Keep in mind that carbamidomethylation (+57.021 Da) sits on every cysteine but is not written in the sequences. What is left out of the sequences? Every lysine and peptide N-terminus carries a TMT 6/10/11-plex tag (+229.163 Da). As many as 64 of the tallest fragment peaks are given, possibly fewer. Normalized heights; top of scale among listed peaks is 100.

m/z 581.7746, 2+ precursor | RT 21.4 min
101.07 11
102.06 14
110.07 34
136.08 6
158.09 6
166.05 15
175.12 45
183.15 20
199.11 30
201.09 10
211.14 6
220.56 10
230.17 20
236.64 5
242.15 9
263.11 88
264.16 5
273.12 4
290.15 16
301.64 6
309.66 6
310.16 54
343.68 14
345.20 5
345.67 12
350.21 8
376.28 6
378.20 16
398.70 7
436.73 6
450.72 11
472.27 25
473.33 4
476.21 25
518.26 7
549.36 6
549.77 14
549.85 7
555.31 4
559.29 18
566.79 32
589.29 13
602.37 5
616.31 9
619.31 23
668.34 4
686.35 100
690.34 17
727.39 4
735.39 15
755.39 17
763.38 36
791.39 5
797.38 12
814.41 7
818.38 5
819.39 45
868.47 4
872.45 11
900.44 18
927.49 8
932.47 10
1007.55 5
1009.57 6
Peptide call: DVDGFHPM(+15.99)
Match confidence: 0.99
Alternatives: none found
Modifications: oxidation on M8; Precursor error: +1.6 ppm; Matched intensity: 33%; Protein: Bifunctional protein FolD (folD, A0ABX6NIS6); Position in protein: 117-124; Taxon: Oceanidesulfovibrio marinus; Order not fixed by the main ion series: V2-D3
Ion assignments:
y1-CH4SO 102.06
imm. H 110.07
y1 166.05
y2-CH4SO 199.11
whole tag 230.17
y2 263.11
b1 345.20
b6^2 450.72
p-CH4SO^2 549.77
b3 559.29
b4 616.31
a5 735.39
b5 763.38
a6 872.45
b6 900.44

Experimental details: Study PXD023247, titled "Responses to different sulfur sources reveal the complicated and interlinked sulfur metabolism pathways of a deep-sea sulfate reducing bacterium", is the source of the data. Sampled organism(s): Oceanidesulfovibrio marinus. The sample: run type: fraction series; strain: CS1; material: cells. The proteins had been digested by trypsin. Mass spectrometer: Q Exactive Plus. Fragmentation method: HCD.